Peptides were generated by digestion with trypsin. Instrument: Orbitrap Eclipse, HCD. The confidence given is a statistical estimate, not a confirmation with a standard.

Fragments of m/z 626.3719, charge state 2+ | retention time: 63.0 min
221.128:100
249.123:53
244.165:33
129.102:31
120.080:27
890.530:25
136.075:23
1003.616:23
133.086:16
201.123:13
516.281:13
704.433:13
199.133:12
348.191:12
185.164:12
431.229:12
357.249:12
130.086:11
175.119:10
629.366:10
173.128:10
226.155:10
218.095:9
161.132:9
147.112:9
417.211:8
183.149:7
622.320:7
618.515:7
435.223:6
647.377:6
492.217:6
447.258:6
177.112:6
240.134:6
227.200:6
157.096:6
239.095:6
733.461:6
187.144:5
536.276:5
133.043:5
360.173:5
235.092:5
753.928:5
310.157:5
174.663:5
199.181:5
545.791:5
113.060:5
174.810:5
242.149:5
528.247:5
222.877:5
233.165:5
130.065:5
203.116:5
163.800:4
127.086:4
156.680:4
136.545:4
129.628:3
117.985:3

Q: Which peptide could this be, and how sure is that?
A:
* TFLSVTFVIPK 99%

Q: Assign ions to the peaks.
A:
- immonium F, 120.080
- y1-H2O, 129.102
- y1-NH3, 130.086
- y1, 147.112
- internal LS-CO, 173.128
- internal LS, 201.123
- a2, 221.128
- y2-H2O, 226.155
- y2, 244.165
- b2, 249.123
- internal FLS, 348.191
- y3, 357.249
- b4-H2O, 431.229
- internal SVTF, 435.223
- internal FLSV, 447.258
- y6, 704.433
- y8, 890.530
- y9, 1003.616